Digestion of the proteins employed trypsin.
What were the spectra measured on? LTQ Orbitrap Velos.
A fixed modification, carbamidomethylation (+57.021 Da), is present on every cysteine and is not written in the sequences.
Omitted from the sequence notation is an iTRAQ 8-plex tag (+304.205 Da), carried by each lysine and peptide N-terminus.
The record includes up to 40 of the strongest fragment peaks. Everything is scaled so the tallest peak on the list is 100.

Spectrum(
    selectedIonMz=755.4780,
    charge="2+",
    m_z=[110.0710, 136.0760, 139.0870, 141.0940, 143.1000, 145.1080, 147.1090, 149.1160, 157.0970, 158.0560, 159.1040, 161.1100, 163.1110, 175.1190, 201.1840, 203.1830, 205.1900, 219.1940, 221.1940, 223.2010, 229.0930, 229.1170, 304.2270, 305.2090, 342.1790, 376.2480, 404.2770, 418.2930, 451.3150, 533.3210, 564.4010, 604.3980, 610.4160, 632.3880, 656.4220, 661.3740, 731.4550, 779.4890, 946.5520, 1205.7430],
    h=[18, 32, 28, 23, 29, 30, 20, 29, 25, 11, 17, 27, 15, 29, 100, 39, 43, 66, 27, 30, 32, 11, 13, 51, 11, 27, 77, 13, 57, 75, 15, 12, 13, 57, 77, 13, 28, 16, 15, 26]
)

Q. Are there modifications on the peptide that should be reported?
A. None to report.

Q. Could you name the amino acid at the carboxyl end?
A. Lysine, written K.

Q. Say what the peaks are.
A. 451.3150 -> y1; 564.4010 -> y2; 779.4890 -> y4; 404.2770 -> b1; 533.3210 -> b2; 632.3880 -> b3; 731.4550 -> b4; 946.5520 -> b6; 604.3980 -> a3; 305.2090 -> tag ion

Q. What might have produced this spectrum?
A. VEVVTNLK (prob. 99%)

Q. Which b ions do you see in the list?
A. b1, b2, b3, b4 and b6.

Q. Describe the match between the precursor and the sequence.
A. The error is +1.8 ppm, given a calculated m/z of 755.4767.

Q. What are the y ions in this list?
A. y1, y2 and y4.